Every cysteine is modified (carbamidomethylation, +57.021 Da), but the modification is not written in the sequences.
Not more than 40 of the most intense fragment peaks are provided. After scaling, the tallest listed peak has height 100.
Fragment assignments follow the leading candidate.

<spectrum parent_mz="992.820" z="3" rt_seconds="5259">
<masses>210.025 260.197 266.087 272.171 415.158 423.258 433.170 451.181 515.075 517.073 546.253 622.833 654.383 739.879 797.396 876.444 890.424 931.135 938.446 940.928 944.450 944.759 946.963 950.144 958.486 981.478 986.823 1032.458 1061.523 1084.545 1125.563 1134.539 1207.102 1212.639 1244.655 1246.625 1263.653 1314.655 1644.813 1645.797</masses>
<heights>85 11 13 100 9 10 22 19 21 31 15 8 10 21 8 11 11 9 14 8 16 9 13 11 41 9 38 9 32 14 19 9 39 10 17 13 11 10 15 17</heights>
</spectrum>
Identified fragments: 260.197 -> y2 | 423.258 -> y3 | 1212.639 -> y10 | 739.879 -> y12^2+ | 797.396 -> y13^2+ | 890.424 -> y15^2+ | 1125.563 -> y19^2+ | 1207.102 -> y20^2+ | 1263.653 -> y21^2+ | 876.444 -> y22^3+ | 451.181 -> b4 | 1084.545 -> b9 | 946.963 -> b16^2+ | 1061.523 -> b18^2+ | 433.170 -> b4-18 | 546.253 -> b5-18 | 938.446 -> b8-18 | 986.823 -> p-18^3+
Sequences that fit:
1. EGYTIYKTQLGEDHEKTKESSEYLK, almost certain, 99%
PTMs: none
Formula: C131H202N32O47
Observed mass: 2975.438 Da
Residues the ladder does not order: E1-Y3, K7-Q9, G11-E12, H14-E15, T17-K18, E19-E22, L24-K25

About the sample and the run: The study's record names Homo sapiens and Mus musculus. The protease used was trypsin. Run on Q Exactive.